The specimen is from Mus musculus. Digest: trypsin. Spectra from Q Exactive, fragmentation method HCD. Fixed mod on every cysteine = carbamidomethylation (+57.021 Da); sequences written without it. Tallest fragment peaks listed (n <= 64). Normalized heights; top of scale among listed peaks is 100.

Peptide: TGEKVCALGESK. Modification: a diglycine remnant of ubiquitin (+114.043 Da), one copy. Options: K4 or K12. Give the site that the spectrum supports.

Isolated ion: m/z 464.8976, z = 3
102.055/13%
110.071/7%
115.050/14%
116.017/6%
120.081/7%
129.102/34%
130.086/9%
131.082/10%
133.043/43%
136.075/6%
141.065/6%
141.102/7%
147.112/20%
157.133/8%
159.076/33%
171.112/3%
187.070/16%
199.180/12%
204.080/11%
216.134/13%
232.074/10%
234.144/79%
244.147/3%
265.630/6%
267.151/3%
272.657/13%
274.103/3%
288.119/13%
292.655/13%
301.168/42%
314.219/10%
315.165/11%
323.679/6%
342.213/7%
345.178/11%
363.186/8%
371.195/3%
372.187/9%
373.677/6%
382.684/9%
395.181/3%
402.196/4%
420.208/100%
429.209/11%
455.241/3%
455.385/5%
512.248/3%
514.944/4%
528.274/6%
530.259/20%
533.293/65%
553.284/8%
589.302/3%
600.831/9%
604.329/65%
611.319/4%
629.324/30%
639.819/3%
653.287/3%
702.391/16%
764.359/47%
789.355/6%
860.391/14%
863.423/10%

K4, not K12, is consistent with y2 at 234.144, y4 at 420.208 and y5 at 533.293. site: K4 | peptide: TGEK(+114.04)VCALGESK.

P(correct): 99%
Annotated peaks:
420.208	y4
234.144	y2
533.293	y5
604.329	y6
764.359	y7
133.043	imm. C(cam)
129.102	y1-H2O
159.076	b2
629.324	b5
147.112	y1
530.259	b4
187.070	internal GE
860.391	b7
216.134	y2-H2O
102.055	imm. E
288.119	b3
345.178	y3-H2O
204.080	internal CA-CO
315.165	b5++
429.209	internal GEK(+114.04)
131.082	a2
863.423	y8
314.219	internal K(+114.04)V-CO
232.074	internal CA
372.187	internal EK(+114.04)
130.086	y1-NH3
382.684	y7++
363.186	y3
553.284	y9++
342.213	internal K(+114.04)V
528.274	internal GEK(+114.04)V
141.065	b2-H2O
265.630	b4++
789.355	b6
373.677	y7-H2O++
611.319	b5-H2O
402.196	y4-H2O
267.151	y5++
171.112	internal LG
371.195	internal ALGE
512.248	b4-H2O
395.181	b6++
274.103	internal GES